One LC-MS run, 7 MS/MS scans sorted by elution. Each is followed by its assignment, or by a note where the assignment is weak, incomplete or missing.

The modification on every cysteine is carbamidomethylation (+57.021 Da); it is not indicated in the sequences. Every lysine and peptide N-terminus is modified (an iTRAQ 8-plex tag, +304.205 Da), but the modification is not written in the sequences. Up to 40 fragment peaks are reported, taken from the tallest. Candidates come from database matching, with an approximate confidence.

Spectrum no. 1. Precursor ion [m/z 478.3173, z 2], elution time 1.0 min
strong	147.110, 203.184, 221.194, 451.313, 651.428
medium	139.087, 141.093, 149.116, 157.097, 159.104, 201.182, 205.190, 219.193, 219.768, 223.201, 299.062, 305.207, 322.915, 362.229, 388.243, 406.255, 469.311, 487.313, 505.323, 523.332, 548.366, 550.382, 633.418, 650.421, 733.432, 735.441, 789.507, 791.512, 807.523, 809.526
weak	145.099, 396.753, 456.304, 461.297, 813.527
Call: unidentified

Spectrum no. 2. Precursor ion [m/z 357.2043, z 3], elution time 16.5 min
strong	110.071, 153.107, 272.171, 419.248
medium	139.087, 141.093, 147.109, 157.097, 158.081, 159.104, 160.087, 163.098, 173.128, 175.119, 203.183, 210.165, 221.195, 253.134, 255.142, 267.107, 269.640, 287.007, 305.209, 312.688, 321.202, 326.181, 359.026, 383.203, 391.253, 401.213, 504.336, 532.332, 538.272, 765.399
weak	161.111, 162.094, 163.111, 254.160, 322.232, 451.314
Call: GGLHEPR
Certainty: toss-up, 60%
Other possibilities: GGHLEPR [long shot, 5%]; something else [long shot, 35%]
Annotation for the leading candidate:
mz,ion
175.119,y1
272.171,y2
401.213,y3
538.272,y4
269.640,y4++
326.181,y5++
532.332,b3
254.160,y2-H2O
255.142,y2-NH3
383.203,y3-H2O
267.107,int HE
110.071,immonium H

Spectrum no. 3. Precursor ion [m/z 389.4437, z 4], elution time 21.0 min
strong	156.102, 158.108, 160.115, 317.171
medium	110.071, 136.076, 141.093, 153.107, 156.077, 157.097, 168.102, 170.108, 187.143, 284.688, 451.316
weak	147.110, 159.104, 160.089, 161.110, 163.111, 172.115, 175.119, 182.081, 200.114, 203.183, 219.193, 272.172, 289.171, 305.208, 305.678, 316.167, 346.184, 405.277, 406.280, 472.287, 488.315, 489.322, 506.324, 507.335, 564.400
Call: not identified

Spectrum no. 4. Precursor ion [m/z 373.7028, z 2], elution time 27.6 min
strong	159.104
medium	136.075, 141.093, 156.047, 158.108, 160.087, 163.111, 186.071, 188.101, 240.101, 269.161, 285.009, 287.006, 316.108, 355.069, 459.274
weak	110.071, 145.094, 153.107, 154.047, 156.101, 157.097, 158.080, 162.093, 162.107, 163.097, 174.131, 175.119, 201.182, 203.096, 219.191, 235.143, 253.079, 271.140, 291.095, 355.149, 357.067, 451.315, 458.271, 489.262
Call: unassigned

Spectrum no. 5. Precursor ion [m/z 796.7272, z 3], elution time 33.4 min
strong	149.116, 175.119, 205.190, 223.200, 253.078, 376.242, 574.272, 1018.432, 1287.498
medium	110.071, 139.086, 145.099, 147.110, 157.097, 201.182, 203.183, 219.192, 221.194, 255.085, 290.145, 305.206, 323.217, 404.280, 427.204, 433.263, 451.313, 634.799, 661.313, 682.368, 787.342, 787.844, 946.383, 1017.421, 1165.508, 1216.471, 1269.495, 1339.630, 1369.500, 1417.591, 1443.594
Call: VYDHEHDGLSQQLGGCLR
Certainty: long shot, 35%
Other possibilities: something else [likely, 65%]
Annotation:
mz,ion
175.119,y1
404.280,b1
682.368,b3
110.071,immonium H

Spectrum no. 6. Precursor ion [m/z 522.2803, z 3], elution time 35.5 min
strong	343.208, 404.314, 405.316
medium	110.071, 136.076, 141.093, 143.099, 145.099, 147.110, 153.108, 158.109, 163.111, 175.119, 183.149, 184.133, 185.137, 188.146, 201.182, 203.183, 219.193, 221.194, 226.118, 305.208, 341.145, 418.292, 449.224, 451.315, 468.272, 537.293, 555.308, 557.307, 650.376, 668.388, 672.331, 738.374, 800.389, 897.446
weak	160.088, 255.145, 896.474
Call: YSLPQDVDPAR
Certainty: near certain, 99%
Annotation:
mz,ion
175.119,y1
343.208,y3
557.307,y5
672.331,y6
800.389,y7
897.446,y8
449.224,y8++
468.272,b1
555.308,b2
668.388,b3
537.293,b2-H2O
650.376,b3-H2O
341.145,int PQD
136.076,immonium Y

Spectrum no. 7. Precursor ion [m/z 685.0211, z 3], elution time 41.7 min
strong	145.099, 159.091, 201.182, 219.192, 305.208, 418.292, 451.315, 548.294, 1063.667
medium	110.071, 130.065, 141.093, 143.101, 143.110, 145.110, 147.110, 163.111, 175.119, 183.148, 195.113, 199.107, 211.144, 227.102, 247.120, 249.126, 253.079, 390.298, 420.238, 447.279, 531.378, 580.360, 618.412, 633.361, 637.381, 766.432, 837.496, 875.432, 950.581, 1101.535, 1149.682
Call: DQPETPEWWEK
Certainty: very likely, 95%
Annotation:
mz,ion
451.315,y1
580.360,y2
766.432,y3
420.238,b1
548.294,b2
875.432,b5
1101.535,b7
159.091,immonium W
305.208,cleaved tag

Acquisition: The sample derives from Penaeus vannamei. Recorded for this sample: material: hepatopancreas; treatment: white spot syndrome virus infection; time: 12 h post infection. Protein cleavage by trypsin. Instrument of acquisition: Q Exactive HF.